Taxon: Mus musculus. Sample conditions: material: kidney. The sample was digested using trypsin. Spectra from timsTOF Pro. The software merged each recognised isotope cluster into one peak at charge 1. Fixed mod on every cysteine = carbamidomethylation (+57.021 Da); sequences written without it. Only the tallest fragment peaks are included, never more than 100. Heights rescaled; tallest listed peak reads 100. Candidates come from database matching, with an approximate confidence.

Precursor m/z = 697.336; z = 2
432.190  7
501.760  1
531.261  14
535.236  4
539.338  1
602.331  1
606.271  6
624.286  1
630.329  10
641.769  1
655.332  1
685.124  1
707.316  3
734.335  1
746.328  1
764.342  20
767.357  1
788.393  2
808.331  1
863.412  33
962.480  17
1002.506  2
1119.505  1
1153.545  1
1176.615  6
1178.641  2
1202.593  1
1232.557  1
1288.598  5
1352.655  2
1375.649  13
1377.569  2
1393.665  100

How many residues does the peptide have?
Peptide length = 13 residues.

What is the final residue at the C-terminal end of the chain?
Lysine, K.

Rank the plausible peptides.
#1 GCK(+86.04)VVGTAGSDEK [90%]

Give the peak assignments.
y5	535.236
y6	606.271
y7	707.316
y8	764.342
y9	863.412
y10	962.480
y11	1176.615
b3	432.190
b4	531.261
b5	630.329
b7	788.393
b12(2+)	624.286
y8-H2O	746.328
a5	602.331
prec	1393.665